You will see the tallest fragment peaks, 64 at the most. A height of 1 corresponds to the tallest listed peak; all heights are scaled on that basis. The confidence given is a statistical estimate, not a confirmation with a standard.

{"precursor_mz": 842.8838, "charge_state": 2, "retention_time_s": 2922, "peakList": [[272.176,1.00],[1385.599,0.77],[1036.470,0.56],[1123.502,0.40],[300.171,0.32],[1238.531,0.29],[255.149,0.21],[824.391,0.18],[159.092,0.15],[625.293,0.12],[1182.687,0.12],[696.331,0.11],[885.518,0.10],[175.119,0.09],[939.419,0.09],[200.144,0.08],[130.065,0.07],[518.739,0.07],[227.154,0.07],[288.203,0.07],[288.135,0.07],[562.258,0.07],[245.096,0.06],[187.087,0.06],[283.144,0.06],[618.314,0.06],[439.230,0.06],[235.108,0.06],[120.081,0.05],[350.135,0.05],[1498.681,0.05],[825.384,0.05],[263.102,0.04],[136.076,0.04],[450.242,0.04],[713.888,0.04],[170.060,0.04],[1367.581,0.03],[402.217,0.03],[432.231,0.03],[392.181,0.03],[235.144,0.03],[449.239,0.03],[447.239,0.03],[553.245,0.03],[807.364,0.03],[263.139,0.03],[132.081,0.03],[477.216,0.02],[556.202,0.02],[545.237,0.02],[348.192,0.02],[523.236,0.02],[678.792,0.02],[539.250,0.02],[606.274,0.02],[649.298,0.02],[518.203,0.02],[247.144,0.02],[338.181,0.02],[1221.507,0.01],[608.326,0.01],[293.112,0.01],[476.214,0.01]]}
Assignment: WIFDSPDQAGETYR, 0.99
Modified residues: none
Precursor error: +0.1 ppm
Measured neutral mass: 1683.753 Da
Peak labels: {"immonium F": 120.081, "immonium Y": 136.076, "immonium W": 159.092, "y1": 175.119, "FD-CO internal": 235.108, "FD internal": 263.102, "a2": 272.176, "b2": 300.171, "y2": 338.181, "FDS internal": 350.135, "y3": 439.230, "b3": 447.239, "y9²⁺": 518.739, "y10-H2O²⁺": 553.245, "y5": 625.293, "b5": 649.298, "y6": 696.331, "y7-NH3": 807.364, "y7": 824.391, "y8": 939.419, "y9": 1036.470, "y10": 1123.502, "y11-NH3": 1221.507, "y11": 1238.531, "y12-H2O": 1367.581, "y12": 1385.599, "y13": 1498.681}

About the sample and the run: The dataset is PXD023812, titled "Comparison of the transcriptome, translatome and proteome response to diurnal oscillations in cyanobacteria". The sample under study is from Synechocystis sp. PCC 6803 substr. GT-I. Sample conditions: strain: PCC 6803 substrain GT-I; material: cells; medium: BG-11; setting: turbidostat photobioreactor, artificial day-night light regime, 7% CO2. The sample was digested using trypsin. Recorded with HCD fragmentation (instrument: Q Exactive HF).